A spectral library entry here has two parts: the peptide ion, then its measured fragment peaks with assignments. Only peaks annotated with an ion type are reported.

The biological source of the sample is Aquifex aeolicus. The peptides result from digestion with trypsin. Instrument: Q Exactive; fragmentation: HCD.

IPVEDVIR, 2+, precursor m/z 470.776
169.133 502 int PV-CO, 175.120 140 y1, 183.149 360 a2, 185.164 32 int VI-CO, 197.128 254 int PV
201.123 32 int VE-CO, 211.144 235 b2, 213.159 34 int VI, 229.119 45 int VE, 288.203 33 y2
326.171 40 int PVE, 387.271 160 y3, 414.234 999 y7++, 441.201 42 int PVED, 502.299 150 y4
613.332 27 y5-H2O, 631.340 833 y5, 730.409 746 y6, 827.461 540 y7
Estimated probability: 99%